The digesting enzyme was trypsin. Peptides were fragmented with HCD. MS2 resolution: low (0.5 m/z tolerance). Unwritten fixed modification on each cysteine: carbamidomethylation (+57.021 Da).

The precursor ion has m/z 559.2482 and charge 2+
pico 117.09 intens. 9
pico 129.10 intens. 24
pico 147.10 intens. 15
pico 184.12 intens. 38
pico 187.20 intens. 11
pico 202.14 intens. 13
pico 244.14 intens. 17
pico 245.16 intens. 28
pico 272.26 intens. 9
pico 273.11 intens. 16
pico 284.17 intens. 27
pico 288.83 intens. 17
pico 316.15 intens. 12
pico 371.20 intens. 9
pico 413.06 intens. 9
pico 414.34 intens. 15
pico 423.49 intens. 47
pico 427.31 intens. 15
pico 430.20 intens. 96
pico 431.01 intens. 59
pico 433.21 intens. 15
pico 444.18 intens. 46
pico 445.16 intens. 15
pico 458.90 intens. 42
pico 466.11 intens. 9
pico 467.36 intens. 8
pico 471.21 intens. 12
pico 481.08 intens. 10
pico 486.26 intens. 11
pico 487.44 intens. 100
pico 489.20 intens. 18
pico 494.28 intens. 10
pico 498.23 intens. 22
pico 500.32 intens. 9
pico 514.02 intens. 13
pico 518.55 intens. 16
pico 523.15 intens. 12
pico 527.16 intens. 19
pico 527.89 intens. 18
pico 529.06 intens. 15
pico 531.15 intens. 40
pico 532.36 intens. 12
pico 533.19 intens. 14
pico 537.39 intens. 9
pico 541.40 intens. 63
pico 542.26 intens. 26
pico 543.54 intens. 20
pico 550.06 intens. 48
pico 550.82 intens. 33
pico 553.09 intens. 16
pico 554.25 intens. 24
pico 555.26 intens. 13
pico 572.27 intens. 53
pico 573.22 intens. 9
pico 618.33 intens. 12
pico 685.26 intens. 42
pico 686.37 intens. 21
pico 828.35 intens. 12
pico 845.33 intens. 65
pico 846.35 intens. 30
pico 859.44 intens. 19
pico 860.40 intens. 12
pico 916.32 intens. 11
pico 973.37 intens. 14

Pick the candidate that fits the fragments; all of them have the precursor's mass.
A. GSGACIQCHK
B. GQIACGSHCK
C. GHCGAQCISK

A: GSGACIQCHK. Matched b and y ions per candidate: 16 for A, 4 for B and 3 for C.

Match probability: 99%
Matched peaks: a_2 = 117.09 | y_1-H2O = 129.10 | y_1 = 147.10 | b_3-H2O = 184.12 | b_3 = 202.14 | a_4 = 245.16 | b_4 = 273.11 | y_2 = 284.17 | y_6++ = 423.49 | b_5 = 433.21 | y_3 = 444.18 | y_3 iso1 = 445.16 | y_7++ = 458.90 | y_8++ = 487.44 | y_9++ = 531.15 | prec-H2O++ = 550.06 | y_4-H2O = 554.25 | y_4 = 572.27 | y_4 iso1 = 573.22 | y_5 = 685.26 | y_5 iso1 = 686.37 | y_6-NH3 = 828.35 | y_6 = 845.33 | y_6 iso1 = 846.35 | y_7 = 916.32 | y_8 = 973.37